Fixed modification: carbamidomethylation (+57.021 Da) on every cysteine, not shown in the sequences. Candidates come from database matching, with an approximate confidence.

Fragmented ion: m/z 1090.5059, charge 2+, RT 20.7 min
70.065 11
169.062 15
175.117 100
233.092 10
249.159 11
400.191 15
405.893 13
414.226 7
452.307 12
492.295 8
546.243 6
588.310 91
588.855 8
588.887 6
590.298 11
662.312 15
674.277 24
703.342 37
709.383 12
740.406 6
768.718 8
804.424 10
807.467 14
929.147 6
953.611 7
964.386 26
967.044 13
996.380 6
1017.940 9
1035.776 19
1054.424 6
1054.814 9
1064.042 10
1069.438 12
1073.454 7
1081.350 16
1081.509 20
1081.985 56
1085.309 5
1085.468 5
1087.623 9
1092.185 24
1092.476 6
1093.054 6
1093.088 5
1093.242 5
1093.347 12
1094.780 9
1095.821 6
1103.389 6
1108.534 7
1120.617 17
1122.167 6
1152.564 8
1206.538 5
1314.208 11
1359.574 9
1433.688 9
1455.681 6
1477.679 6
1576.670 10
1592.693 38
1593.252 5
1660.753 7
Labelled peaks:
175.117	y1
588.310	y5
703.342	y6
1660.753	y14
1477.679	b12
1592.693	b13
400.191	y3-H2O
674.277	b11-NH3++
1081.509	p-H2O++
1081.985	p-NH3++
Top candidate: RSYLYNYEGSMLN(deam)GLQDR (tentative, 45%); or another sequence or form (tentative, 55%)

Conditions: The peptides come from proteins digested with trypsin. The fragmentation method was CID.